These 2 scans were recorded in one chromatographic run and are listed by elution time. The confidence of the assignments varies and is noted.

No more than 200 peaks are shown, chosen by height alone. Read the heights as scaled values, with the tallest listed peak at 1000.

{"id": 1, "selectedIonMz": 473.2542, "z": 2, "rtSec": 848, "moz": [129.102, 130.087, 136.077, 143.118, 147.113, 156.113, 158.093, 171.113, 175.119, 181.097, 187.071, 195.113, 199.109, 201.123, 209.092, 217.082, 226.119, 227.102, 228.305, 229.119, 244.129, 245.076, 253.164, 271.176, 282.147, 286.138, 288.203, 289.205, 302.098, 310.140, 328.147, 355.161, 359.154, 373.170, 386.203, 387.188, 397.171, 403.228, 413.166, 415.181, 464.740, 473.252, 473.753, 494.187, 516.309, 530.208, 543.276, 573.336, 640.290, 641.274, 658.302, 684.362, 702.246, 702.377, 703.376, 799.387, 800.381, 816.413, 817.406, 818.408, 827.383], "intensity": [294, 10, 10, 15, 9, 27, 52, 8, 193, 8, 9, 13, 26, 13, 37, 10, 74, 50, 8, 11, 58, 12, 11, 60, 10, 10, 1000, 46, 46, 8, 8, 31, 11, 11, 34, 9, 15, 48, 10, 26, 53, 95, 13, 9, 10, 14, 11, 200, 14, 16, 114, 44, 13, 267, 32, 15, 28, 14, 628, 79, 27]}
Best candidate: KDQ[+0.9840]GIDLR [0.99]
Calculated mass: 944.4927 Da
Precursor error: +1.2 ppm
Intensity explained: 85%
Peak annotations:
  143.118 internal-GI-CO
  158.093 y1-NH3
  171.113 internal-GI
  175.119 y1
  187.071 internal-Q[+0.9840]G
  201.123 internal-ID-CO
  217.082 internal-DQ[+0.9840]-CO
  226.119 b2-H2O
  227.102 b2-NH3
  229.119 internal-ID
  244.129 b2
  245.076 internal-DQ[+0.9840]
  271.176 y2-NH3
  286.138 internal-GID
  288.203 y2
  289.205 y2 iso1
  302.098 internal-DQ[+0.9840]G
  355.161 b3-H2O
  373.170 b3
  386.203 b7(2+)
  403.228 y3
  413.166 b4-NH3
  415.181 internal-DQ[+0.9840]GI
  464.740 precursor-NH3(2+)
  473.252 precursor(2+)
  473.753 precursor(2+) iso1
  516.309 y4
  543.276 b5
  573.336 y5
  640.290 b6-H2O
  641.274 b6-NH3
  658.302 b6
  684.362 y6-H2O
  702.377 y6
  703.376 y6 iso1
  799.387 y7-H2O
  800.381 y7-NH3
  817.406 y7
  818.408 y7 iso1

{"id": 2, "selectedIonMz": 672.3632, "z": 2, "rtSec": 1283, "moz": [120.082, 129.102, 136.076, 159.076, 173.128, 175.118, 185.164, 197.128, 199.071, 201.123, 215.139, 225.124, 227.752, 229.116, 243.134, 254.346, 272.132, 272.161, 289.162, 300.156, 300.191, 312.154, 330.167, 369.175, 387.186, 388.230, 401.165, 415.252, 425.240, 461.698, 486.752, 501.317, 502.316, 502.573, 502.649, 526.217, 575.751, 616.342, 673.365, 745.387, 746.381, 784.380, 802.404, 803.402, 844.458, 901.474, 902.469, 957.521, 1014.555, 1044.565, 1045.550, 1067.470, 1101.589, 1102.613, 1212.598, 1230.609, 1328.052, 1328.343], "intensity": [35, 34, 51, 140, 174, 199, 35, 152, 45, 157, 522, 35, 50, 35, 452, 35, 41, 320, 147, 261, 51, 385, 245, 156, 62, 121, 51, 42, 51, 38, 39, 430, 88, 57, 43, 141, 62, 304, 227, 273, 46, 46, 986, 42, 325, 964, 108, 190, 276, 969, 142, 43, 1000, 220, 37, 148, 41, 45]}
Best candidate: LESLVE[+57.0215]DLVNR [0.75]
Peak annotations:
  173.128 internal-SL-CO
  175.118 y1
  201.123 internal-SL
  215.139 a2
  225.124 b2-H2O
  229.116 internal-DL
  243.134 b2
  272.132 y2-NH3
  289.162 y2
  300.156 y5-NH3(2+)
  300.191 internal-SLV
  312.154 b3-H2O
  330.167 b3
  388.230 y3
  401.165 internal-VE[+57.0215]D
  425.240 b4-H2O
  501.317 y4
  502.316 y4 iso1
  616.342 y5
  802.404 y6
  803.402 y6 iso1
  901.474 y7
  1014.555 y8
  1101.589 y9

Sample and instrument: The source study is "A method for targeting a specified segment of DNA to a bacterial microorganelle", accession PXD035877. The biological material was derived from Escherichia coli. Strep-Tactin XT affinity-purified microcompartments separated by SDS-PAGE; ~5 mm gel bands reduced, alkylated, trypsin digested; nano C18 LC with NanoMate electrospray, Bruker solariX XR FT-ICR, HCD MS/MS, Sequest HT search. The sample: strain: JW0336 (Keio collection, lacI deletion); material: affinity-purified Pdu microcompartments; treatment: L-arabinose induction; dose: 0.4% L-arabinose; time: 1 h induction; medium: M9 minimal medium with 0.2% glucose; extract: SDS-PAGE gel band tryptic digest; method: nanoLC C18, solariX XR FT-ICR, HCD MS/MS. Protease for the digest: trypsin. Ions fragmented via HCD.